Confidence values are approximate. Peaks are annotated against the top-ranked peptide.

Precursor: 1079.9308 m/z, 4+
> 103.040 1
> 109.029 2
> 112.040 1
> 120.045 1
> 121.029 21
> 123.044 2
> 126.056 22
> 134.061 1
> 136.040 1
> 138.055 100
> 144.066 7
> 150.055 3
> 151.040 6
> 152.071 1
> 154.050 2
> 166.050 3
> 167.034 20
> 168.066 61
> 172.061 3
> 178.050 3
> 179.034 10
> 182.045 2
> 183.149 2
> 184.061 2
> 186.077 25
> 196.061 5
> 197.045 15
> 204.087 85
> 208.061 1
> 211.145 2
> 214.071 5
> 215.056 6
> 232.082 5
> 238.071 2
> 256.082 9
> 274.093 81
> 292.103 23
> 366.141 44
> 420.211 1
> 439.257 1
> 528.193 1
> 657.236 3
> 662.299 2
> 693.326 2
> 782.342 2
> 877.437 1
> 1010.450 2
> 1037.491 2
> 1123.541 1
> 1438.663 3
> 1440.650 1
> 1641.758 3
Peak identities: 420.211 y4, 693.326 y6 +C[+57.0215]I, 877.437 y8 +AL, 1037.491 y9 +C[+57.0215], 138.055 HexNAc fragment oxonium, 144.066 HexNAc fragment oxonium, 168.066 HexNAc-2H2O oxonium, 186.077 HexNAc-H2O oxonium, 204.087 HexNAc oxonium, 274.093 NeuAc-H2O oxonium, 292.103 NeuAc oxonium, 366.141 HexHexNAc oxonium, 528.193 Hex2HexNAc oxonium, 657.236 HexHexNAcNeuAc oxonium, 1438.663 Y0, 1641.758 Y1
Assignment: NSSLC[+57.0215]ALC[+57.0215]IGSEK with an N-glycan of about 2878 Da, composition not settled
Probability correct: 90%

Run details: The sample originates from Homo sapiens. Digestion protease: trypsin. Instrument: Q Exactive (fragmentation by HCD).